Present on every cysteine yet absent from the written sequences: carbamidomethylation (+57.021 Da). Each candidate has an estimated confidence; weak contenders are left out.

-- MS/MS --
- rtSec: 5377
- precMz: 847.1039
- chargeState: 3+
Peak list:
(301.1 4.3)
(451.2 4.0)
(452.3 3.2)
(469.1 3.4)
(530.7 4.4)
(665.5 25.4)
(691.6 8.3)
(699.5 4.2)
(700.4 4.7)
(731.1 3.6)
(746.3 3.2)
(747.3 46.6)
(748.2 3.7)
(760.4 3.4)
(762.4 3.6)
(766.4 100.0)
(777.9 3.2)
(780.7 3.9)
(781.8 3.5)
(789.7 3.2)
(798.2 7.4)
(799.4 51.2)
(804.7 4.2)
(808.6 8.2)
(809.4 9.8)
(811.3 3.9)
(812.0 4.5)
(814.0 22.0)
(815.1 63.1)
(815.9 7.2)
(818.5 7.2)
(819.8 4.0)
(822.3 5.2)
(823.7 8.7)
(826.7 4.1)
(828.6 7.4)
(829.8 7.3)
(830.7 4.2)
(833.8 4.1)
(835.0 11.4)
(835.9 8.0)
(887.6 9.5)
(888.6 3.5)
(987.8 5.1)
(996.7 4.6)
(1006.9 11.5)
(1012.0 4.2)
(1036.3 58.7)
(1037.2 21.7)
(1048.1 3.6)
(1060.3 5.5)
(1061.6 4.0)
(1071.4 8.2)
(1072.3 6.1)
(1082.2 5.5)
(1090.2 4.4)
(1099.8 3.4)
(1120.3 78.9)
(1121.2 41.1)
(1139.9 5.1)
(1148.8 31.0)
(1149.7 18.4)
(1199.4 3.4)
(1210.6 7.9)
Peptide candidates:
1) GSVGPAPSLSELDLRPPS(ph)PINLSR (prob. 0.85)
2) something unlisted (prob. 0.15)
Modified residues: phosphorylation on S18; Theoretical neutral mass: 2538.2843 Da; Explained intensity: 53%; Bonds covered: 7 of 23; From protein: Proline-rich transmembrane protein 3 (Prrt3, Q6PE13); Protein positions: 782-805; Species: Mus musculus; Residues the ladder does not order: G1-S2, P5-A6, P7-L9, S10-D13, L14-S18, P19-R24
Peak labels:
b4 301.1
b6-H2O 451.2
b6 469.1
y11²⁺ 665.5
y6 699.5
y20³⁺ 747.3
b9 766.4
y22³⁺ 799.4
y14-H2O²⁺ 835.0
y15²⁺ 887.6
y18²⁺ 1036.3
y20-H3PO4²⁺ or y19²⁺ 1071.4
y21-H3PO4²⁺ 1099.8
y20²⁺ 1120.3
y21²⁺ 1148.8
b13 1210.6

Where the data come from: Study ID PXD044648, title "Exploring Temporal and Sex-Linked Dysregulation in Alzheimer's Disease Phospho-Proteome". This one is from Mus musculus. Recorded for this sample: material: hippocampus; time: 9 months of age; extract: TiO2-enriched phosphopeptides. The digest was prepared with trypsin. MS instrument: LTQ Orbitrap Elite | fragmentation: CID. Fragments were measured at unit resolution, so match them within 0.5 m/z.